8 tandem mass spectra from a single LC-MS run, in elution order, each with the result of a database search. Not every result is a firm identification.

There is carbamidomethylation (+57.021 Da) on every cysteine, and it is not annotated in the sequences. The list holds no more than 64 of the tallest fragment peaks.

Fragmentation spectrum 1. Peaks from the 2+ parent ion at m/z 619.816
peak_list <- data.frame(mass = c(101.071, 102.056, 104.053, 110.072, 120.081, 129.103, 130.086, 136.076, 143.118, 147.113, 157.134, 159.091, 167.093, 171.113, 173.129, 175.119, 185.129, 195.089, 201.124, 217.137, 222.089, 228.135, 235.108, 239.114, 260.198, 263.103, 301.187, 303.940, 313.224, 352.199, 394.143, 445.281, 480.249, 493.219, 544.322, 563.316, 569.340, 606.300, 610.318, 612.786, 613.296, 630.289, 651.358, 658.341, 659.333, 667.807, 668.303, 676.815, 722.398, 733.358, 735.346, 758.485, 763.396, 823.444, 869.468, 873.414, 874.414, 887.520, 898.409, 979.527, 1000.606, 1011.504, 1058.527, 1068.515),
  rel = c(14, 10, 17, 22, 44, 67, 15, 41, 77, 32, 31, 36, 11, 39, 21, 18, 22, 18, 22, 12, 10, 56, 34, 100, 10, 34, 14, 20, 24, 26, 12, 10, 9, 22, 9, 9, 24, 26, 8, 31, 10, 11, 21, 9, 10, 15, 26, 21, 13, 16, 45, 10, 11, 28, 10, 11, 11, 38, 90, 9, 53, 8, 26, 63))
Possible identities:
- AVGLYELCASR [99%]
Backbone bonds with an ion: 7 of 10; Precursor neutral mass: 1237.617 Da; Residues the ladder does not order: A1-V2, C8-S10
Ions assigned: 175.12 -> y1+, 493.22 -> y4+, 606.30 -> y5+, 735.35 -> y6+, 898.41 -> y7+, 1068.52 -> y9+, 171.11 -> b2+, 228.14 -> b3+, 143.12 -> a2+, 102.06 -> imm(E), 136.08 -> imm(Y)
Further peaks fit a co-eluting peptide: THIETVINALK, charge 2, m/z 619.86; its peaks: 147.11 -> y1+, 239.11 -> b2+, 260.20 -> y2+, 352.20 -> b3+, 445.28 -> y4+, 887.52 -> y8+, 979.53 -> b9+, 1000.61 -> y9+

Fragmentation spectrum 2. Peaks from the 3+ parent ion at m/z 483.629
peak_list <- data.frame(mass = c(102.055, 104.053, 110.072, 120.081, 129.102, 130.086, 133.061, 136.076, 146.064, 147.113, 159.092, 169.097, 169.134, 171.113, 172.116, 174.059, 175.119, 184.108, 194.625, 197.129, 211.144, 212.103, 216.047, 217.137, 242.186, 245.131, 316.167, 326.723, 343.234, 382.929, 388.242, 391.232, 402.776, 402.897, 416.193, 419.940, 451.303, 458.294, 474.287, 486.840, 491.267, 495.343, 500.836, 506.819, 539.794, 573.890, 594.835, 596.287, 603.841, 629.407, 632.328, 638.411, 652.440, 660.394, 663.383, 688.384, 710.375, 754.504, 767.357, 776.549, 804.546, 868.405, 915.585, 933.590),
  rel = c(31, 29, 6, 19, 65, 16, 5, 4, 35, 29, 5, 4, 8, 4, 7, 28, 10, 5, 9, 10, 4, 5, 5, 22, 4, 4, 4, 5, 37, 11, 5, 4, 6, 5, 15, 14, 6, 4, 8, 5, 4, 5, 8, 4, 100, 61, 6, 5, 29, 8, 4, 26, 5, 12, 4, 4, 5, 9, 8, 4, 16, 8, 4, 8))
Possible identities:
- (+42.01)-MEPLRKPLVPVK [90%]
Backbone bonds with an ion: 5 of 11; Precursor neutral mass: 1447.865 Da; Residues the ladder does not order: P3-K6, P7-V9, P10-V11
Ions assigned: 147.11 -> y1+, 343.23 -> y3+, 652.44 -> y6+, 326.72 -> y6++, 573.89 -> y10++, 382.93 -> y10+++, 638.41 -> y11++, 174.06 -> b1+, 129.10 -> y1-H2O+, 130.09 -> y1-NH3+, 629.41 -> y11-H2O++, 146.06 -> a1+, 495.34 -> int PLRK, 102.06 -> imm(E), 104.05 -> imm(M)

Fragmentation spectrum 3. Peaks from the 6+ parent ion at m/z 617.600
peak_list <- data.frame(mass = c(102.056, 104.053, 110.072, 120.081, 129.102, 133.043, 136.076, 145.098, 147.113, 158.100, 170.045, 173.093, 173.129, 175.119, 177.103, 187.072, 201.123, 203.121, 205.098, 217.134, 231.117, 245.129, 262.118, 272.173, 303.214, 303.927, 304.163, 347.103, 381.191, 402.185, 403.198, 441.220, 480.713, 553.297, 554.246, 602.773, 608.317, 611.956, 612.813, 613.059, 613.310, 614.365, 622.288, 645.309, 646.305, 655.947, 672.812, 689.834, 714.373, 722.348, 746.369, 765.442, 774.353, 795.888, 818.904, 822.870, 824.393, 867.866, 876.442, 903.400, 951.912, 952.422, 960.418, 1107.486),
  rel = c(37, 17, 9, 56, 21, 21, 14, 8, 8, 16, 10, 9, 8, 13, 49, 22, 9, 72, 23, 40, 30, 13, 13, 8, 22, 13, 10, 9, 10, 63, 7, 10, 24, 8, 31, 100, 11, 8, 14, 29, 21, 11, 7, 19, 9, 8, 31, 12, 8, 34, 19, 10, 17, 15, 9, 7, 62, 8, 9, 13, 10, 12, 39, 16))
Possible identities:
- MVTALGTHWHPEHFCCVSCGEPFGEEGFHER [90%]
Backbone bonds with an ion: 11 of 30; Precursor neutral mass: 3699.556 Da; Residues the ladder does not order: M1-V2, T3-A4, L5-E21, G27-F28
Ions assigned: 175.12 -> y1+, 304.16 -> y2+, 441.22 -> y3+, 645.31 -> y5+, 774.35 -> y6+, 903.40 -> y7+, 960.42 -> y8+, 480.71 -> y8++, 1107.49 -> y9+, 554.25 -> y9++, 602.77 -> y10++, 402.19 -> y10+++, 231.12 -> b2+, 403.20 -> b4+, 203.12 -> a2+, 145.10 -> int TA-CO, 173.09 -> int TA, 173.13 -> int VT-CO, 177.10 -> int FG-CO, 187.07 -> int GE, 201.12 -> int VT, 205.10 -> int FG, 217.13 -> int PF-CO, 245.13 -> int PF, 347.10 -> int CGE, 102.06 -> imm(E), 104.05 -> imm(M), 110.07 -> imm(H), 120.08 -> imm(F), 133.04 -> imm(C(cam))

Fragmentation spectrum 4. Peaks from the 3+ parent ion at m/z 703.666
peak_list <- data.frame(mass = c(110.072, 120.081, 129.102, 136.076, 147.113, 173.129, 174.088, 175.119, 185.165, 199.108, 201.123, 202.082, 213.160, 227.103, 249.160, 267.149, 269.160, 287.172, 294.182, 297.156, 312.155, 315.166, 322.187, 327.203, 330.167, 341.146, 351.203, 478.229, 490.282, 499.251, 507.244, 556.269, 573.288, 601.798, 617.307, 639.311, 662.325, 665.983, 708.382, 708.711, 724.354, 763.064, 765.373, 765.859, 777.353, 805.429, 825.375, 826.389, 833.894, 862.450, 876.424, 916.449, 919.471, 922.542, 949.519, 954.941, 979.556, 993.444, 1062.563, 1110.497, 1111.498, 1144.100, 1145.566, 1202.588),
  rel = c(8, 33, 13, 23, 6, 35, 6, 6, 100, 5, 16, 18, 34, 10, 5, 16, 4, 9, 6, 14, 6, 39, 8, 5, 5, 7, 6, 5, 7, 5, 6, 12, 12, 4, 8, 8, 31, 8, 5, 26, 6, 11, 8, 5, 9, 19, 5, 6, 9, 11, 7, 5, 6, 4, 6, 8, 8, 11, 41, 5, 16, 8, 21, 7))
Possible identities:
- TVSEDDLKDIPAEQMDFR [60%]
Precursor neutral mass: 2107.976 Da
Ions assigned: 175.12 -> y1+, 322.19 -> y2+, 993.44 -> y8+, 954.94 -> y16++, 201.12 -> b2+, 173.13 -> a2+, 120.08 -> imm(F)

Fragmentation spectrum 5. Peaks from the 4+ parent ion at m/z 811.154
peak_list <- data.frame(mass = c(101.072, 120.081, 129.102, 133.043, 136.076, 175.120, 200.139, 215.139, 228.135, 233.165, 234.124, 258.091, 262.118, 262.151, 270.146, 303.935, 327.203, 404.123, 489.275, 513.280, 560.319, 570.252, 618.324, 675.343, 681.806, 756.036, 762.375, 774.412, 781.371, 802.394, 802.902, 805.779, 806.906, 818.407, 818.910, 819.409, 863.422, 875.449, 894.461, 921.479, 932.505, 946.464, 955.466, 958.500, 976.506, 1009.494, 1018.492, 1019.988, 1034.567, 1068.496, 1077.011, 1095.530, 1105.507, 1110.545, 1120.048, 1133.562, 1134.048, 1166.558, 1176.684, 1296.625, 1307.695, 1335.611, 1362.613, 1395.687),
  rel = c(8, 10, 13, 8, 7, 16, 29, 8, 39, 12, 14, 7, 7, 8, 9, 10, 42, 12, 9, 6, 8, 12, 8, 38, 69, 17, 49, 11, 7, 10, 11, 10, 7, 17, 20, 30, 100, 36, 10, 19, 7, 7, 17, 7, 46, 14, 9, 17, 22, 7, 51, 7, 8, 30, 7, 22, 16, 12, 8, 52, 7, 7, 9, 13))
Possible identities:
- NFGEEKIPQSHIQQICENILTSGENLSR [99%]
Backbone bonds with an ion: 15 of 27; Precursor neutral mass: 3240.587 Da; Residues the ladder does not order: N1-F2, G3-I7, P8-Q14, N25-L26
Ions assigned: 175.12 -> y1+, 262.15 -> y2+, 489.28 -> y4+, 618.32 -> y5+, 675.34 -> y6+, 762.38 -> y7+, 863.42 -> y8+, 976.51 -> y9+, 262.12 -> b2+, 818.41 -> b7+, 818.91 -> b14++, 875.45 -> b15++, 955.47 -> b16++, 1019.99 -> b17++, 1077.01 -> b18++, 1133.56 -> b19++, 756.04 -> b19+++, 958.50 -> y9-H2O+, 946.46 -> b16-H2O++, 1068.50 -> b18-NH3++, 234.12 -> a2+, 806.91 -> precursor-NH3++++, 215.14 -> int LT, 404.12 -> int CEN, 101.07 -> imm(Q), 120.08 -> imm(F), 133.04 -> imm(C(cam)), 819.41 -> b14++ 13C
Further peaks fit a co-eluting peptide: NLVWTDSDQLLYR, charge 2, m/z 811.91; its peaks: 228.14 -> b2+, 327.20 -> b3+, 513.28 -> b4+, 1009.49 -> y8+, 1110.55 -> y9+, 1296.63 -> y10+, 1395.69 -> y11+

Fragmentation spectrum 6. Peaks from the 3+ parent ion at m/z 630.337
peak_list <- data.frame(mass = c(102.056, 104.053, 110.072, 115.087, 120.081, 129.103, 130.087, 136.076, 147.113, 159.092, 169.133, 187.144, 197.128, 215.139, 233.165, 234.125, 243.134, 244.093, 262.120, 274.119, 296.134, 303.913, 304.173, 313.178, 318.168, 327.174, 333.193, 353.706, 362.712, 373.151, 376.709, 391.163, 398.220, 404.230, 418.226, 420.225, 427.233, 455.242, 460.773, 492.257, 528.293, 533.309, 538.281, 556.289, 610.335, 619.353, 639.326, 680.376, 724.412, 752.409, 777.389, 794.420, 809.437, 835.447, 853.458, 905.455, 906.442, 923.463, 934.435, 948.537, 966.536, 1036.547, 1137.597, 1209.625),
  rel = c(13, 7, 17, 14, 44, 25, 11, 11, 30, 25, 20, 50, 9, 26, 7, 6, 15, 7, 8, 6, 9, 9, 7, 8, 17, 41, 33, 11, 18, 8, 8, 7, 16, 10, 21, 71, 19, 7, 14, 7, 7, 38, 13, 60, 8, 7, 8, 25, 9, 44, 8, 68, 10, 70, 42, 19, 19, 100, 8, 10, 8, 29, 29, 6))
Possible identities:
- LFHGTPVTIENFLSWK [99%]
Backbone bonds with an ion: 13 of 15; Precursor neutral mass: 1887.989 Da; Residues the ladder does not order: L1-H3
Ions assigned: 147.11 -> y1+, 333.19 -> y2+, 420.23 -> y3+, 533.31 -> y4+, 680.38 -> y5+, 794.42 -> y6+, 923.46 -> y7+, 1036.55 -> y8+, 1137.60 -> y9+, 398.22 -> b3+, 455.24 -> b4+, 556.29 -> b5+, 327.17 -> b6++, 752.41 -> b7+, 376.71 -> b7++, 853.46 -> b8+, 427.23 -> b8++, 966.54 -> b9+, 1209.63 -> b11+, 129.10 -> y1-H2O+, 130.09 -> y1-NH3+, 777.39 -> y6-NH3+, 905.46 -> y7-H2O+, 906.44 -> y7-NH3+, 538.28 -> b5-H2O+, 318.17 -> b6-H2O++, 835.45 -> b8-H2O+, 418.23 -> b8-H2O++, 948.54 -> b9-H2O+, 233.17 -> a2+, 528.29 -> a5+, 724.41 -> a7+, 169.13 -> int PV-CO, 187.14 -> int TI-CO, 197.13 -> int PV, 215.14 -> int TI, 234.13 -> int NF-CO, 243.13 -> int IE, 244.09 -> int EN, 262.12 -> int NF, 274.12 -> int SW, 296.13 -> int HGT, 373.15 -> int ENF-H2O, 391.16 -> int ENF, 102.06 -> imm(E), 110.07 -> imm(H), 120.08 -> imm(F), 159.09 -> imm(W)

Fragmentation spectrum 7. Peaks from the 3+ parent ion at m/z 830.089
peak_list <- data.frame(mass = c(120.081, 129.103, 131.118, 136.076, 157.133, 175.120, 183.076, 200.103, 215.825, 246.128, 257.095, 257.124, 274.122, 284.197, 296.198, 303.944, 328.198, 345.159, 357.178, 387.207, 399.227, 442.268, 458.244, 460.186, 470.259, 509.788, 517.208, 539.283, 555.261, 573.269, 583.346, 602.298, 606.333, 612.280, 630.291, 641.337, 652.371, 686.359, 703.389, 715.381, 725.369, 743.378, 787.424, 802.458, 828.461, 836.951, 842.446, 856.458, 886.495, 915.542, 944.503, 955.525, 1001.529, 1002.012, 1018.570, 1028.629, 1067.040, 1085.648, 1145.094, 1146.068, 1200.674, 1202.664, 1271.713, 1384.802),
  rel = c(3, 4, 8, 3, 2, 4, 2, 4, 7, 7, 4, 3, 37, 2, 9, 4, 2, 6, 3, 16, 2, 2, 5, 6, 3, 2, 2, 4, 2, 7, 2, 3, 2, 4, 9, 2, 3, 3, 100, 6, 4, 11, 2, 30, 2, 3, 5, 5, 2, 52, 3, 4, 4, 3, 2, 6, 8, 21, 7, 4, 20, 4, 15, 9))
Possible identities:
- AQGVMDDVVNNVIDHIRPGPWR [90%]
Backbone bonds with an ion: 10 of 21; Precursor neutral mass: 2487.245 Da; Residues the ladder does not order: A1-Q2, N10-D14, H15-G19, P20-W21
Ions assigned: 175.12 -> y1+, 458.24 -> y3+, 1018.57 -> y8+, 509.79 -> y8++, 787.42 -> y13++, 836.95 -> y14++, 886.50 -> y15++, 1001.53 -> y17++, 1067.04 -> y18++, 1145.09 -> y20++, 200.10 -> b2+, 257.12 -> b3+, 183.08 -> b2-NH3+
Further peaks fit a co-eluting peptide: LCLADGILVPGGFGIR, charge 2, m/z 829.46; its peaks: 274.12 -> b2+, 387.21 -> b3+, 573.27 -> b5+, 606.33 -> y6+, 630.29 -> b6+, 703.39 -> y7+, 743.38 -> b7+, 802.46 -> y8+, 856.46 -> b8+, 915.54 -> y9+, 955.53 -> b9+, 1028.63 -> y10+, 1085.65 -> y11+, 1200.67 -> y12+, 1271.71 -> y13+, 1384.80 -> y14+

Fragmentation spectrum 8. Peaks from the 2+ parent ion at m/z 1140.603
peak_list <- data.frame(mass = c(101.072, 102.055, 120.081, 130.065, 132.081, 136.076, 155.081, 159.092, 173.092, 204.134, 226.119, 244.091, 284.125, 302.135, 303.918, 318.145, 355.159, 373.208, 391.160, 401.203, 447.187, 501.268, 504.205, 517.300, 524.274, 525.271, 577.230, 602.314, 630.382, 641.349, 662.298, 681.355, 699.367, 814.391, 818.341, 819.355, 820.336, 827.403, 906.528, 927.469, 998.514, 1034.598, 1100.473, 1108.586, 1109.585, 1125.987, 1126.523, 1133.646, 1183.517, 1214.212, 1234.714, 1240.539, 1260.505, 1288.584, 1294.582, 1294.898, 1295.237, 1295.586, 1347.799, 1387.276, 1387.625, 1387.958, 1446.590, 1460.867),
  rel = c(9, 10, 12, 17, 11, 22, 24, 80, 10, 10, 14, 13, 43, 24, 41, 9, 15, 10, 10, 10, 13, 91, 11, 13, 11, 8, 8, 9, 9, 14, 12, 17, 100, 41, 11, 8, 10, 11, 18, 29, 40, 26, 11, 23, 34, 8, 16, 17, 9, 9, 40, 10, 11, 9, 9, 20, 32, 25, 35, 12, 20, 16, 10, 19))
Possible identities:
- TTGSTENEILTVQYLLEQIK [90%]
Backbone bonds with an ion: 8 of 19; Precursor neutral mass: 2279.191 Da; Residues the ladder does not order: T1-E8, Y14-L15, E17-K20
Ions assigned: 517.30 -> y4+, 630.38 -> y5+, 906.53 -> y7+, 1034.60 -> y8+, 1133.65 -> y9+, 1234.71 -> y10+, 1347.80 -> y11+, 1460.87 -> y12+, 820.34 -> b8+, 101.07 -> imm(Q), 102.06 -> imm(E), 136.08 -> imm(Y)

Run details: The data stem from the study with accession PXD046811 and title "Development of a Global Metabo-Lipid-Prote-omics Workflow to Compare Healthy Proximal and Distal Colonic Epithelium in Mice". The biological material was derived from Mus musculus. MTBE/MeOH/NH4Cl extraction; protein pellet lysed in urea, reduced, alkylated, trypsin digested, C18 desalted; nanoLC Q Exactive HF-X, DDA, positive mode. Sample conditions: genotype: wild type; health: healthy. Protease used: trypsin. Instrument: Q Exactive HF-X (fragmentation by HCD).